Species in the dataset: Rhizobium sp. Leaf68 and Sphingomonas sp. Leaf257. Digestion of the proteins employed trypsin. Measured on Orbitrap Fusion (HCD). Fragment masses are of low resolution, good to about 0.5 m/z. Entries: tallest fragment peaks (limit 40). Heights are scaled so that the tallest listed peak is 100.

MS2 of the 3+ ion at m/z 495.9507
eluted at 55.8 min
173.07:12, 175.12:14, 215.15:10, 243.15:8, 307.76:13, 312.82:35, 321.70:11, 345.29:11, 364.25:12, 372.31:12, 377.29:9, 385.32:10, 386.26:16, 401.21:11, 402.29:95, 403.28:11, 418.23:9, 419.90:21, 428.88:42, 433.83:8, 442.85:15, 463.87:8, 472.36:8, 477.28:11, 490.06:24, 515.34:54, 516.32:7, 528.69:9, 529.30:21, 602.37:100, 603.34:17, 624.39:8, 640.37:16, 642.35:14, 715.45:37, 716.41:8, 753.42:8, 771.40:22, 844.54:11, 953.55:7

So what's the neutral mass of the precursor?
Result 1484.830 Da; calc: (m/z − 1.00728) × 3.

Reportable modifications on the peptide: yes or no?
No.

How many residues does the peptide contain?
The peptide has 13 residues.

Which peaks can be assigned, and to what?
175.12: y1 +R, 345.29: y3 +GI, 402.29: y4 +G, 515.34: y5 +L, 602.37: y6 +S, 715.45: y7 +L, 844.54: y8 +E, 401.21: b3 +ERD, 529.30: b4 +K, 642.35: b5 +L, 321.70: b5++, 771.40: b6 +E, 386.26: b6++, 442.85: b7++ +L, 385.32: y4-NH3, 624.39: b5-H2O, 753.42: b6-H2O, 377.29: b6-H2O++, 433.83: b7-H2O++, 953.55: b8-H2O, 477.28: b8-H2O++, 490.06: precursor-H2O+++, 403.28: y4 M+1, 516.32: y5 M+1, 603.34: y6 M+1, 716.41: y7 M+1

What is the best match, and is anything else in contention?
ERDKLELSLGGIR, probability 99%

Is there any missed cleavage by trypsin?
Yes: after R2 and K4 (2 in all).

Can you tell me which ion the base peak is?
What appears at m/z 602.37 is y6, namely the last 6 residues (SLGGIR), charge 1+.